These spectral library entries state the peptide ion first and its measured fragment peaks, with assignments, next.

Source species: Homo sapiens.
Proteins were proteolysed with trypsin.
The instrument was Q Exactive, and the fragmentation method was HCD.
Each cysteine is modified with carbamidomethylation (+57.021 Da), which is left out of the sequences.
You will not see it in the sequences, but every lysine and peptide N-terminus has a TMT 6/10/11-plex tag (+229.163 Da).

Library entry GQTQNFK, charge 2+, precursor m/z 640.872
(120.081; 3) "immonium F",
(124.847; 2),
(136.076; 3),
(165.984; 3),
(176.160; 6),
(188.160; 6),
(191.752; 3),
(196.016; 4),
(207.123; 4),
(230.170; 100) "cleaved tag",
(230.343; 5),
(235.119; 5),
(237.448; 3),
(245.972; 4),
(248.180; 22),
(251.453; 4),
(269.911; 4),
(284.124; 4),
(287.192; 18) "b1",
(316.285; 4),
(376.277; 35) "y1",
(376.297; 5),
(387.254; 12) "a2",
(388.572; 4),
(415.250; 7) "b2",
(433.296; 6),
(447.314; 6),
(460.260; 8),
(478.271; 7),
(488.305; 6) "a3",
(516.296; 7) "b3",
(523.344; 7) "y2",
(550.606; 5),
(560.650; 5),
(632.361; 7) "parent-NH3++",
(637.388; 6) "y3",
(644.356; 6) "b4",
(729.408; 8),
(745.466; 6),
(758.398; 17) "b5",
(765.444; 6) "y4",
(789.957; 5),
(799.166; 5),
(856.133; 6),
(866.493; 5) "y5",
(877.471; 7),
(1051.571; 8),
(1106.584; 9),
(1122.604; 18),
(1123.608; 85),
(1234.794; 6)
Estimated probability: 99%

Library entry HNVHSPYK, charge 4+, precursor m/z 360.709
(136.076; 29) "immonium Y",
(145.076; 12),
(157.097; 3),
(157.125; 2),
(158.092; 3),
(170.121; 32),
(173.149; 3),
(175.119; 6),
(176.160; 4),
(179.092; 4),
(184.118; 7) "b1++",
(186.153; 3),
(188.159; 4),
(207.088; 5) "int(HS-H2O)",
(211.061; 2),
(223.063; 3),
(224.797; 2),
(225.098; 10) "int(HS)",
(230.170; 46) "cleaved tag",
(230.473; 6),
(233.128; 5),
(235.082; 4),
(237.134; 2) "int(VH)",
(239.804; 5) "b4+++",
(241.074; 6),
(241.140; 8) "b2++",
(247.196; 2),
(248.181; 22),
(253.093; 3),
(268.163; 3),
(276.676; 8),
(280.155; 4),
(285.830; 8),
(290.674; 4) "b3++",
(291.835; 4),
(301.243; 3),
(303.223; 2),
(318.700; 2) "y3++",
(322.151; 2) "int(HSP)",
(329.216; 6),
(331.253; 5),
(336.201; 4),
(336.692; 7),
(339.234; 4) "a1",
(345.206; 27),
(367.229; 14) "b1",
(371.719; 3),
(375.272; 4),
(376.276; 100) "y1",
(379.716; 6),
(387.714; 5),
(388.721; 7),
(393.714; 20) "b5-H2O++",
(402.719; 25) "b5++",
(433.297; 2),
(451.246; 5) "b6++",
(453.276; 3) "a2",
(481.272; 37) "b2",
(487.301; 5),
(490.317; 2),
(539.339; 38) "y2",
(552.346; 21) "a3",
(580.340; 60) "b3",
(636.393; 9) "y3"
Estimated probability: 99%

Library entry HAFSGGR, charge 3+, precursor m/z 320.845
(120.077; 2),
(120.081; 94) "immonium F",
(136.076; 19),
(145.061; 2) "int(SG)",
(149.023; 2),
(158.093; 26) "y1-NH3",
(170.114; 2),
(170.121; 62),
(172.108; 2),
(173.092; 2),
(173.150; 8),
(175.119; 23) "y1",
(175.156; 2),
(176.160; 8),
(184.118; 32) "b1++",
(186.153; 4),
(188.160; 2),
(191.118; 7),
(192.102; 4),
(193.097; 1),
(198.088; 2),
(202.083; 1) "int(SGG)",
(205.640; 2),
(215.114; 10) "y2-NH3",
(219.637; 2) "b2++",
(222.656; 6),
(229.167; 2),
(230.170; 79) "cleaved tag",
(232.141; 5) "y2",
(237.124; 23),
(247.197; 2),
(248.181; 6),
(254.125; 3),
(257.166; 2),
(257.667; 2),
(263.191; 5),
(272.135; 11) "y3-NH3",
(278.828; 2),
(279.173; 4),
(289.162; 22) "y3",
(317.203; 5),
(339.234; 26) "a1",
(341.157; 6),
(358.184; 2) "y4-H2O",
(359.168; 9) "y4-NH3",
(366.247; 1),
(367.229; 100) "b1",
(367.253; 2),
(376.194; 68) "y4",
(376.219; 2),
(376.276; 41),
(386.178; 2),
(388.240; 2),
(398.747; 2),
(410.272; 14) "a2",
(427.279; 2),
(438.267; 37) "b2",
(489.288; 2),
(505.253; 4) "y5-H2O",
(506.234; 2) "y5-NH3",
(517.283; 5),
(523.263; 14) "y5",
(539.342; 9),
(594.299; 2) "y6"
Estimated probability: 99%

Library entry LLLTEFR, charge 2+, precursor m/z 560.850
(120.081; 35) "immonium F",
(136.076; 3),
(157.109; 2) "y1-H2O",
(158.093; 21) "y1-NH3",
(159.091; 2),
(173.129; 3),
(173.149; 3),
(175.119; 47) "y1",
(175.156; 3),
(186.153; 4),
(188.160; 5),
(189.136; 3),
(190.098; 14),
(197.129; 3),
(199.181; 6) "int(LL-CO)",
(209.103; 3),
(213.087; 4) "int(TE-H2O)",
(223.108; 11),
(227.176; 5) "int(LL)",
(230.170; 77) "cleaved tag",
(231.098; 4) "int(TE)",
(231.113; 4),
(248.181; 19),
(249.123; 4),
(251.103; 5),
(262.155; 4),
(287.135; 3),
(287.150; 2),
(305.161; 24) "y2-NH3",
(315.260; 27) "a1",
(322.188; 100) "y2",
(326.171; 3),
(326.733; 4),
(343.255; 48) "b1",
(376.276; 9),
(378.167; 3) "int(TEF)",
(416.194; 4),
(428.343; 6) "a2",
(434.203; 3) "y3-NH3",
(451.231; 3) "y3",
(456.339; 53) "b2",
(489.361; 3),
(515.303; 8),
(535.252; 5) "y4-NH3",
(541.427; 4) "a3",
(552.278; 5) "y4",
(569.423; 40) "b3",
(626.442; 7),
(642.475; 4) "a4",
(652.460; 19) "b4-H2O",
(665.363; 13) "y5",
(670.470; 28) "b4",
(755.489; 3),
(771.520; 10) "a5",
(778.446; 25) "y6",
(781.504; 9) "b5-H2O",
(799.513; 32) "b5",
(891.531; 12),
(945.549; 4),
(946.547; 5),
(948.554; 5),
(962.569; 20),
(963.567; 32),
(966.576; 32)
Estimated probability: 99%